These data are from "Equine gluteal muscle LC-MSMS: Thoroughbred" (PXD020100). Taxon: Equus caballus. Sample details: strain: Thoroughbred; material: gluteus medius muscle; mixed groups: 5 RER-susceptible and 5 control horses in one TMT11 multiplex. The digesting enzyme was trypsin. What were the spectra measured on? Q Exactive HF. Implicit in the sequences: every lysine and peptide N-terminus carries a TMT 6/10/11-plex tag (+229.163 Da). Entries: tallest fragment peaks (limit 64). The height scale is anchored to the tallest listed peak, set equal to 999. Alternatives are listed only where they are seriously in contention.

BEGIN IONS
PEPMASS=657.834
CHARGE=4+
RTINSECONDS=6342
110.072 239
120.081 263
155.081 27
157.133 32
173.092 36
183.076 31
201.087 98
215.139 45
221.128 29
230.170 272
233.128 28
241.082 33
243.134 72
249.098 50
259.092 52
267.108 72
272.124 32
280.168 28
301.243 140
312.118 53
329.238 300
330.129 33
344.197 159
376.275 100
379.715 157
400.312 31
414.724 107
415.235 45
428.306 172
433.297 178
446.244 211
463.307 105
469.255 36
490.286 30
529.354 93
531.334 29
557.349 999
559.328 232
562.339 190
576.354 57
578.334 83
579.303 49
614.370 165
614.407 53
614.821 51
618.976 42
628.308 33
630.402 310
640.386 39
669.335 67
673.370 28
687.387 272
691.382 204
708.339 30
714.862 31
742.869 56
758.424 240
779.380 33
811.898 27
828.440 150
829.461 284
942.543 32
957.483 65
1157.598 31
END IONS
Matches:
1. SELQAALEEAEASLEHEEGK | about even
2. SEIQAALEEAEASLEHEEGK | about even
Fragment matches (first sequence): 376.28 [y1] | 433.30 [y2] | 562.34 [y3] | 691.38 [y4] | 828.44 [y5] | 414.72 [y5^2] | 957.48 [y6] | 1157.60 [y8] | 579.30 [y8^2] | 614.82 [y9^2] | 714.86 [y11^2] | 779.38 [y12^2] | 446.24 [b2] | 559.33 [b3] | 687.39 [b4] | 758.42 [b5] | 829.46 [b6] | 942.54 [b7] | 673.37 [y4-H2O] | 531.33 [a3] | 272.12 [int. AEA] | 312.12 [int. EEA-H2O] | 330.13 [int. EEA] | 110.07 [immonium H] | 230.17 [intact tag]